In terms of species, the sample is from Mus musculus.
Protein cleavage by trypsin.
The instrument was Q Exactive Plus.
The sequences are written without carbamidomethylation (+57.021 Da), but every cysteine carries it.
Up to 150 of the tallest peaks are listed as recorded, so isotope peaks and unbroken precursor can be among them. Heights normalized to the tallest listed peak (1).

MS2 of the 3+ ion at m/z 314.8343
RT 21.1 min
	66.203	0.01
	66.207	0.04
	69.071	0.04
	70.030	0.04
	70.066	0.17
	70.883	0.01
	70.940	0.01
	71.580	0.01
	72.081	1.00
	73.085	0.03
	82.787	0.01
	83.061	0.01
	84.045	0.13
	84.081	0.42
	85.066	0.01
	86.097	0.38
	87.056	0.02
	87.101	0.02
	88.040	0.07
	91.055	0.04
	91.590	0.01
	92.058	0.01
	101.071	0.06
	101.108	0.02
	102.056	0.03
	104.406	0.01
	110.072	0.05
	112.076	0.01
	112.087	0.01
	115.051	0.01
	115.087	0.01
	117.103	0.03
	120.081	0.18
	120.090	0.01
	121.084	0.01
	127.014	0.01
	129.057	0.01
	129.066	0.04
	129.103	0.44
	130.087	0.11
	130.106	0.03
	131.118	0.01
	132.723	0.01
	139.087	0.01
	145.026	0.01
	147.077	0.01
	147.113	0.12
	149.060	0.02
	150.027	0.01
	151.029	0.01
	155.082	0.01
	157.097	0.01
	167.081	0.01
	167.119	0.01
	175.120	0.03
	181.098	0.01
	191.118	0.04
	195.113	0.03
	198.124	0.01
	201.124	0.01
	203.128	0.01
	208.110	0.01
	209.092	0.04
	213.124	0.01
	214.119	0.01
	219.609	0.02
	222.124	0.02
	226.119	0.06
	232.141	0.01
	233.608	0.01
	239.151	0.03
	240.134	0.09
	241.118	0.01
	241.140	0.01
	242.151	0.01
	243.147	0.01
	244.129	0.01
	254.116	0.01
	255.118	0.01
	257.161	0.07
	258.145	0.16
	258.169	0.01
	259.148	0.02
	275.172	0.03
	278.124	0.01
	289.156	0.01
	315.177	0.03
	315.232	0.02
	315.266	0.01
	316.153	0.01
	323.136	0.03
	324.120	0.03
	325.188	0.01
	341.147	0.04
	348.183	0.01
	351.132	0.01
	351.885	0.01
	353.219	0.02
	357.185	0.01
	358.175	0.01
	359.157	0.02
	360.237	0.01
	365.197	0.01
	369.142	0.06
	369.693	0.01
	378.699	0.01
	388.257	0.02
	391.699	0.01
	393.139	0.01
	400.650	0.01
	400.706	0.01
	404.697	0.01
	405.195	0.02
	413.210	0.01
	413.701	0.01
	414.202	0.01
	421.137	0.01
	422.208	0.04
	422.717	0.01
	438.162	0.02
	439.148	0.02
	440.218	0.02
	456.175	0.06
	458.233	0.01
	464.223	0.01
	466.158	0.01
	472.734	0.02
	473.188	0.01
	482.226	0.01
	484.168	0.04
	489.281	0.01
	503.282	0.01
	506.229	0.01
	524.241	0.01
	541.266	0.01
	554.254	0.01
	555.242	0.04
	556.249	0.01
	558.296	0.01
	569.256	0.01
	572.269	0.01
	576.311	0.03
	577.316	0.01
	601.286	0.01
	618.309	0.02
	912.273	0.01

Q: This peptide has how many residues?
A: Length: 8 residues.

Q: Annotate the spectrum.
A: 72.081 [Imm-V] | 129.103 [y1-18] | 84.081 [Imm-K-17] | 86.097 [Imm-L/I] | 70.066 [Imm-P] | 84.045 [Imm-E-18] | 147.113 [y1] | 130.087 [y1-17] | 88.040 [Imm-D] | 226.119 [b2] | 101.071 [a1] | 555.242 [PDVNE internal] | 341.147 [b3] | 422.208 [b4-18] | 209.092 [b2-17] | 73.085 [Imm-V 13C] | 102.056 [Imm-E] | 323.136 [b3-18] | 324.120 [b3-17] | 130.106 [y1-18 13C] | 440.218 [b4] | 87.056 [Imm-N] | 101.108 [Imm-K] | 87.101 [Imm-L/I 13C] | 556.249 [PDVNE internal 13C] | 503.282 [y4] | 198.124 [a2] | 214.119 [VN internal] | 554.254 [b5] | 208.110 [b2-18]

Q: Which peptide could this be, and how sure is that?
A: {"QPDVNELK": "highly likely, 90%"}

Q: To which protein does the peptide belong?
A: E3 ubiquitin-protein ligase HERC2 (Herc2, Q4U2R1), residues 107 to 114.

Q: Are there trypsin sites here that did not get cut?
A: The peptide contains none.